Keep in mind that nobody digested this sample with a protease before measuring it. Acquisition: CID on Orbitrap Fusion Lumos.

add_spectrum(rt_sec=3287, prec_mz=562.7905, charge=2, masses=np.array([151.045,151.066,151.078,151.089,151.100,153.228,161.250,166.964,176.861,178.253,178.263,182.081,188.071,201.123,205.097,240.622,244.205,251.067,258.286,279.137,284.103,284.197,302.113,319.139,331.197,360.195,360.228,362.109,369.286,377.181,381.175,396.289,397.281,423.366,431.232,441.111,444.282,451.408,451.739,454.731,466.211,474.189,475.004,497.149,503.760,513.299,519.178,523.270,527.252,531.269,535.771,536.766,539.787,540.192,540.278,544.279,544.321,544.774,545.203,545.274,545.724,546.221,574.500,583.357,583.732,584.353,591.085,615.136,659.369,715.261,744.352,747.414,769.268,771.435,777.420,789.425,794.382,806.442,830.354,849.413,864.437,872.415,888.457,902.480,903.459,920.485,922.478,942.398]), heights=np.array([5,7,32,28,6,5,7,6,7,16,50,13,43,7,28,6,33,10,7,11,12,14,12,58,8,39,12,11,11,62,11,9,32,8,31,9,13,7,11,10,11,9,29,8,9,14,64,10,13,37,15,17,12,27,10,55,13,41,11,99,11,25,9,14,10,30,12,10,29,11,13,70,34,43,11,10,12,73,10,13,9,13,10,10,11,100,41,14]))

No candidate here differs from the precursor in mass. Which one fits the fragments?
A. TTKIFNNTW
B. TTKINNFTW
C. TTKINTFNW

Candidate C: TTKINTFNW. b and y ions matched: 6 for A, 6 for B and 10 for C.

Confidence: 0.99
Peak assignments:
205.097  y1
302.113  y2-NH3
319.139  y2
331.197  b3
444.282  b4
451.739  b8-H2O²⁺
466.211  y3
659.369  b6
794.382  y6
806.442  b7
902.480  b8-H2O
903.459  b8-NH3
920.485  b8
922.478  y7